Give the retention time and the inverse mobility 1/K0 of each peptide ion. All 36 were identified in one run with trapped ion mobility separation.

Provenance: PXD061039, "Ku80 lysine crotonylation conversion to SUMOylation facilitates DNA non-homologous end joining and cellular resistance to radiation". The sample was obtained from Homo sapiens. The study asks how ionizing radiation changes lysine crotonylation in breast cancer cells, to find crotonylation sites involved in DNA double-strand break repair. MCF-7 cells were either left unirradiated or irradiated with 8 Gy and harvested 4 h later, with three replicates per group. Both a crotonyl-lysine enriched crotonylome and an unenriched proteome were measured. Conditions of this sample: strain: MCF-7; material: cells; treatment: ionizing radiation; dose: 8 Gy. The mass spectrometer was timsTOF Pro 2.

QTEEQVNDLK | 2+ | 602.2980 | 15.4 min | 0.921
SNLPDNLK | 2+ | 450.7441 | 21.0 min | 0.808
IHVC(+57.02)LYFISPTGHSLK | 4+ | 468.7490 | 41.7 min | 0.817
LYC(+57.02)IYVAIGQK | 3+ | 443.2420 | 43.3 min | 0.766
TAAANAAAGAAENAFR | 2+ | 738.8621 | 29.1 min | 1.004
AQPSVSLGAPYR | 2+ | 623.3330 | 29.2 min | 0.930
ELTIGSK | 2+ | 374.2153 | 18.8 min | 0.743
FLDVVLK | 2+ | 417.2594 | 31.5 min | 0.827
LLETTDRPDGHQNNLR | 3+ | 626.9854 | 16.2 min | 0.886
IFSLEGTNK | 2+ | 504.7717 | 24.8 min | 0.852
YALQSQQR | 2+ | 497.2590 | 14.2 min | 0.842
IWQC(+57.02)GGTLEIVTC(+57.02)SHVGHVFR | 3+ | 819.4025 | 41.4 min | 1.062
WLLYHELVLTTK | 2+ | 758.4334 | 47.4 min | 1.078
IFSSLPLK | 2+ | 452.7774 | 36.1 min | 0.819
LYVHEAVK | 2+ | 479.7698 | 15.3 min | 0.871
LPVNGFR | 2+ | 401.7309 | 26.8 min | 0.805
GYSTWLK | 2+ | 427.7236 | 31.2 min | 0.773
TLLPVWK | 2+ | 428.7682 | 41.2 min | 0.780
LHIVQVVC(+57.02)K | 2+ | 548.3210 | 25.3 min | 0.900
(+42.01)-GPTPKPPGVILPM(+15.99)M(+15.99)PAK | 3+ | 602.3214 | 29.7 min | 0.898
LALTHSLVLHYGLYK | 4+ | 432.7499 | 39.1 min | 0.810
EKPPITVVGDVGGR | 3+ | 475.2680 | 28.7 min | 0.796
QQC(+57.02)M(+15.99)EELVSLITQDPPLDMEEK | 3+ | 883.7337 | 52.1 min | 1.003
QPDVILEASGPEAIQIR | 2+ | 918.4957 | 41.4 min | 1.160
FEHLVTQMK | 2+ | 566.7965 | 26.7 min | 0.895
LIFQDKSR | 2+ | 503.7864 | 29.3 min | 0.860
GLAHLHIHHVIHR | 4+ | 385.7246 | 12.8 min | 0.755
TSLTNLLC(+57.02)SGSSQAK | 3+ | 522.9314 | 44.8 min | 0.822
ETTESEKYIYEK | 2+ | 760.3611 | 26.0 min | 1.005
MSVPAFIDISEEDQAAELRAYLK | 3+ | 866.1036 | 59.5 min | 1.052
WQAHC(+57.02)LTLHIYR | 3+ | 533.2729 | 31.6 min | 0.860
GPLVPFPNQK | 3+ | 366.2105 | 28.8 min | 0.721
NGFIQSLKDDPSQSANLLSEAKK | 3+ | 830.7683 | 37.1 min | 1.087
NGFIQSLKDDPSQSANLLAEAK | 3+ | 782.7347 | 42.3 min | 1.058
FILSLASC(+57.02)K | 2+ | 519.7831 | 42.1 min | 0.869
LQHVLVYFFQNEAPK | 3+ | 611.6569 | 46.5 min | 0.830